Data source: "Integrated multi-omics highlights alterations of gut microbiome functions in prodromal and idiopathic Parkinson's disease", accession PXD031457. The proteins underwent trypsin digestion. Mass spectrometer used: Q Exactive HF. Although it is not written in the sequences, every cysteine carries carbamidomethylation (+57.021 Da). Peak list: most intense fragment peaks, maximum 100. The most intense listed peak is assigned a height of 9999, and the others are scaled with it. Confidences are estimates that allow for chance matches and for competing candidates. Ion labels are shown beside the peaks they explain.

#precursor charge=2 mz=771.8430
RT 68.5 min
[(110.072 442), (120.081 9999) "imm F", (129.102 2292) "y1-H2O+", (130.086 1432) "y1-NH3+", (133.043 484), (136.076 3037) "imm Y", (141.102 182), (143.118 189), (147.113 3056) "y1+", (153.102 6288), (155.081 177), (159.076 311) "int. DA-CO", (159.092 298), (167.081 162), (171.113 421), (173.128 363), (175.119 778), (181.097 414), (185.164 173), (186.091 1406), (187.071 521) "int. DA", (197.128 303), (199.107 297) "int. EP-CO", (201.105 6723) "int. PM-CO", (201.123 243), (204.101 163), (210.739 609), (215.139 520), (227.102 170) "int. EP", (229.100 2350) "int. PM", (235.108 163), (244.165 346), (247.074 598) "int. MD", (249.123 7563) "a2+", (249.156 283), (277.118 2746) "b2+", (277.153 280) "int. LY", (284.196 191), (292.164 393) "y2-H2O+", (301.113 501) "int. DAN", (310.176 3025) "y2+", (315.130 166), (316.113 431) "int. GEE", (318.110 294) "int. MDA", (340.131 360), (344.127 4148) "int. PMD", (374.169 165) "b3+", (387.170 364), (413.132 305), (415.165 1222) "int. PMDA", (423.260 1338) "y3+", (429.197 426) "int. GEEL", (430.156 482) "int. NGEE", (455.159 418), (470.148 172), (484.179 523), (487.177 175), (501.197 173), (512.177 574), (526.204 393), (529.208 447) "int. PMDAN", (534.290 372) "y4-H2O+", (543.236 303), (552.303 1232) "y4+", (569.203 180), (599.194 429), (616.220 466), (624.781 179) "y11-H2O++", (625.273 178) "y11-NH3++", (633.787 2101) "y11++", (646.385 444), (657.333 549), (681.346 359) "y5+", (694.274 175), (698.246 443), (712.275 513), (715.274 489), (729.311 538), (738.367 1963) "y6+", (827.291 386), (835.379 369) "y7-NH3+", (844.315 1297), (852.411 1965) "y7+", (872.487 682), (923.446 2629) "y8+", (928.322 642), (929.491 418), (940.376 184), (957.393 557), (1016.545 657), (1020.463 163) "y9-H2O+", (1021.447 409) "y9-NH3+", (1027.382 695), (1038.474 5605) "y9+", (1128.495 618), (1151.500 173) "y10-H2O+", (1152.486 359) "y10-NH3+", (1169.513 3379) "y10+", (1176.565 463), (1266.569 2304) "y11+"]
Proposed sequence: FEPMDANGEELYK, probability 99%
Molecular formula: C68H99N15O24S; Share of listed intensity explained: 73%; Cleavages seen: 11 of 12; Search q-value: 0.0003; Observed mass: 1541.671 Da; Order taken from the database: F1-E2